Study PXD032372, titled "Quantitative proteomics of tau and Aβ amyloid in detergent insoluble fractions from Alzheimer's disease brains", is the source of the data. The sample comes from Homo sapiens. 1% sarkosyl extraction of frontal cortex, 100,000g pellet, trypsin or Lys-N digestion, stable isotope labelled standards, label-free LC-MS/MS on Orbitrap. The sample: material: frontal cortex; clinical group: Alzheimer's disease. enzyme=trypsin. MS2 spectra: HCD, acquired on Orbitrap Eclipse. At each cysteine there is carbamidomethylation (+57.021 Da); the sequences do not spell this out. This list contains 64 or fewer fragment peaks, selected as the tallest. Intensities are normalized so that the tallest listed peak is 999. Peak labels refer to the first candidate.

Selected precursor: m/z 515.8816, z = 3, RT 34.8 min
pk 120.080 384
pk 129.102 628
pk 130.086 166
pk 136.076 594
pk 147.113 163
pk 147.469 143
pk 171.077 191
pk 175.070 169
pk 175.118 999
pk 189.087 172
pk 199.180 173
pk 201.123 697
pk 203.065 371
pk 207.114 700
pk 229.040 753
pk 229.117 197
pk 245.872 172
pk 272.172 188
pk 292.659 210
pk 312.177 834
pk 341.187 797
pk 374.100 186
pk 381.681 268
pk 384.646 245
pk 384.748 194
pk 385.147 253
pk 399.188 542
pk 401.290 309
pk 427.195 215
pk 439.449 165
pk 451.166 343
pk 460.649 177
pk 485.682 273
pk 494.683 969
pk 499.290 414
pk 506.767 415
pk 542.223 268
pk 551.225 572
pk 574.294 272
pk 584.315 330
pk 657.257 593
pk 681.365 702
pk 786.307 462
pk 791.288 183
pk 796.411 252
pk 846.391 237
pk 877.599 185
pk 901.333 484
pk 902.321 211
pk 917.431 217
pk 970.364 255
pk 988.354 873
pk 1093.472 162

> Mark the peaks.
175.118  y(1)
312.177  y(2)
657.257  y(5)
786.307  y(6)
901.333  y(7)
451.166  y(7)²⁺
988.354  y(8)
494.683  y(8)²⁺
551.225  y(9)²⁺
384.646  y(6)-H2O²⁺
485.682  y(8)-H2O²⁺
189.087  a(2)

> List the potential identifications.
ESDILSDEDDDHR - confident